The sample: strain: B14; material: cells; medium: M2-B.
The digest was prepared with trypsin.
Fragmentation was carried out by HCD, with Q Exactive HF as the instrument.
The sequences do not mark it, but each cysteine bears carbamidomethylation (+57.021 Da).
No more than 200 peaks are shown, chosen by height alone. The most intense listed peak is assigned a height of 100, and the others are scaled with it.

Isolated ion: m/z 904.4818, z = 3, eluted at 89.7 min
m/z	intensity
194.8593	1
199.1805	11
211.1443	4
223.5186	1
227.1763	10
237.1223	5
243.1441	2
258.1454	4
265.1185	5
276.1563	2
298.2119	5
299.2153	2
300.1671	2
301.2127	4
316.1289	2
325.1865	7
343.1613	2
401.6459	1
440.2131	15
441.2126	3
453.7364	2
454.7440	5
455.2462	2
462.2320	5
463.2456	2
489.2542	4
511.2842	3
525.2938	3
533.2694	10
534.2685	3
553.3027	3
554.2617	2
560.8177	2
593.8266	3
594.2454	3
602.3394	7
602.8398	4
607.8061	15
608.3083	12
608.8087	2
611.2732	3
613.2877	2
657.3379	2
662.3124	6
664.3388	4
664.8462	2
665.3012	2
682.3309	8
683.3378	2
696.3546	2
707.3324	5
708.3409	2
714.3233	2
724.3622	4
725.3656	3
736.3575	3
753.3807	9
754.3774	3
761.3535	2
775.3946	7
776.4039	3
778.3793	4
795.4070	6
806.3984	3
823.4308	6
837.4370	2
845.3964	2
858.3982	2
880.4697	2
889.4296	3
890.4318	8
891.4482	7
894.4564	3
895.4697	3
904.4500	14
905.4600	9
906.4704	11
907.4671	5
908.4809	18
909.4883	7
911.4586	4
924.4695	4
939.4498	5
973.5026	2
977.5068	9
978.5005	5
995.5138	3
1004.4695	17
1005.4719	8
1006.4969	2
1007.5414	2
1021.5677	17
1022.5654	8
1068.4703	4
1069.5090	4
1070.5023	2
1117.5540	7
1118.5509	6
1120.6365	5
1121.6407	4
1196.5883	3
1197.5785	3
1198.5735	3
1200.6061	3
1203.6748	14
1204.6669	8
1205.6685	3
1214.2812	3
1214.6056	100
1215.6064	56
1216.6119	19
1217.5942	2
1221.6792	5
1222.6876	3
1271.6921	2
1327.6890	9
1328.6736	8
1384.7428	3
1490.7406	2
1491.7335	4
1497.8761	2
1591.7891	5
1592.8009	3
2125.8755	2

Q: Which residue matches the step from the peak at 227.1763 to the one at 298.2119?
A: Subtraction gives 71.0356, which matches the residue mass of alanine (A) (71.0371).

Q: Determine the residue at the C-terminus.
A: Lysine (K)

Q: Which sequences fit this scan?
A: IIAPINDNGLVTYLPLNDLEAWEK
Conf.: 99%
Lower-ranked matches: none close

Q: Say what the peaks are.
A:
a(2) 199.1805
internal-PI 211.1443
b(2) 227.1763
internal-TY-CO 237.1223
y(2)-H2O 258.1454
internal-TY 265.1185
y(2) 276.1563
b(3) 298.2119
b(3) iso1 299.2153
internal-WE 316.1289
internal-PIN 325.1865
internal-IND 343.1613
internal-PIND 440.2131
internal-PIND iso1 441.2126
y(3) 462.2320
y(4) 533.2694
y(4) iso1 534.2685
y(10)++ 607.8061
y(10)++ iso1 608.3083
y(10)++ iso2 608.8087
internal-PINDNG 611.2732
y(5) 662.3124
y(11)++ 664.3388
y(11)++ iso1 664.8462
y(6) 775.3946
y(6) iso1 776.4039
y(7) 890.4318
b(9)-NH3 891.4482
b(9) 908.4809
b(9) iso1 909.4883
y(8) 1004.4695
y(8) iso1 1005.4719
b(10) 1021.5677
b(10) iso1 1022.5654
y(9) 1117.5540
y(9) iso1 1118.5509
b(11) 1120.6365
b(11) iso1 1121.6407
y(10)-H2O 1196.5883
y(10)-NH3 1197.5785
y(10)-NH3 iso1 1198.5735
b(12)-H2O 1203.6748
y(10) 1214.6056
y(10) iso1 1215.6064
y(10) iso2 1216.6119
b(12) 1221.6792
b(12) iso1 1222.6876
y(11) 1327.6890
b(13) 1384.7428
y(12) 1490.7406
y(13) 1591.7891
y(13) iso1 1592.8009